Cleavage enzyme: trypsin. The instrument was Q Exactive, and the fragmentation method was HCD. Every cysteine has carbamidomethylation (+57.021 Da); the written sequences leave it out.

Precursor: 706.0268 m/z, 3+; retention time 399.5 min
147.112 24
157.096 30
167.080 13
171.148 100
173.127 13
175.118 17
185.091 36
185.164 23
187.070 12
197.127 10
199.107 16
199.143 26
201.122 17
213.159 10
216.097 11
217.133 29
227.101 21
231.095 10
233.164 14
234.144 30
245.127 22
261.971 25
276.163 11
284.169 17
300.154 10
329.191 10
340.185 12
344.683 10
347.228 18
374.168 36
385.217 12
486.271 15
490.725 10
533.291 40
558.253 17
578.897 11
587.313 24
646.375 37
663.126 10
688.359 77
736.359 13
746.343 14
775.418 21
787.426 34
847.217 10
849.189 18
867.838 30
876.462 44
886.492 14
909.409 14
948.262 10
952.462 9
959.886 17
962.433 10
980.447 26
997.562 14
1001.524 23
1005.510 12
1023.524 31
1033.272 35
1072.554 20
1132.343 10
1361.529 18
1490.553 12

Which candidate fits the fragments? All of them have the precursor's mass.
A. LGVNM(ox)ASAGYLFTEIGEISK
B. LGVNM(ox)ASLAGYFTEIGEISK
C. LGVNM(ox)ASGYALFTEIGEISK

LGVNM(ox)ASGYALFTEIGEISK, listed as C. In terms of matched b and y ions, the counts are 9 for A, 8 for B and 11 for C.

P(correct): 0.98
Fragment annotation:
y8: 876.462
y5: 533.291
y6: 646.375
y9: 1023.524
y2: 234.144
b10: 980.447
y1: 147.112
y7: 775.418
y3: 347.228
b9: 909.409
b8: 746.343
internal ASG: 216.097
b10-H2O: 962.433
internal EIG: 300.154